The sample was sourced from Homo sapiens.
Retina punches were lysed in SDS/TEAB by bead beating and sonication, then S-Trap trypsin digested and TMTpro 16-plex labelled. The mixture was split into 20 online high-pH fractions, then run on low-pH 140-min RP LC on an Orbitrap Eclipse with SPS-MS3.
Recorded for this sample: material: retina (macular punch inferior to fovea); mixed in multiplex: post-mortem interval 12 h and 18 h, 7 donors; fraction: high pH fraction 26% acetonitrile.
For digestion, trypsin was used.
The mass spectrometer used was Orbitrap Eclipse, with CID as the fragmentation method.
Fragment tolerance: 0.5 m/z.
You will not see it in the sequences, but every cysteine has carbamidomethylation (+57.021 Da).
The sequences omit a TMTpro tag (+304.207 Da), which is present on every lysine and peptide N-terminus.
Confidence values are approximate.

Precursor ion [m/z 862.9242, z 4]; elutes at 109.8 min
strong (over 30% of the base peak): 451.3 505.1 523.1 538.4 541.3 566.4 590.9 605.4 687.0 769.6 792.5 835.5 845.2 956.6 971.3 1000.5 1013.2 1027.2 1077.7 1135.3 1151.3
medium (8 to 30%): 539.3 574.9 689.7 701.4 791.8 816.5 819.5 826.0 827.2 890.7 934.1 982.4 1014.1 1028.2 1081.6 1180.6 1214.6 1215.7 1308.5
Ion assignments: 451.3 [y1+]; 538.4 [y2+]; 539.3 [y2+ iso1]; 574.9 [y7++]; 701.4 [y3+]; 769.6 [y10++]; 816.5 [y4+]; 819.5 [b5+]; 826.0 [y11++]; 835.5 [b12++]; 890.7 [y12++]; 934.1 [y13++]; 956.6 [b14++]; 982.4 [b6+]; 1013.2 [b15++]; 1027.2 [y14++]; 1077.7 [b16++]; 1081.6 [b7+]; 1135.3 [y16++]; 1151.3 [b17++]; 1180.6 [b8+]
Candidate sequences:
1. QVDGDYVVSEWSEIIEFCTADYSK | confident, 99%
Calculated mass: 3447.6677 Da
Share of listed intensity explained: 52%
Protein match: Phytanoyl-CoA hydroxylase-interacting protein-like (PHYHIPL, Q96FC7)
Location: 140-163
Measured neutral mass: 3447.668 Da
Order taken from the database: Q1-D5, S9-E10, C18-A20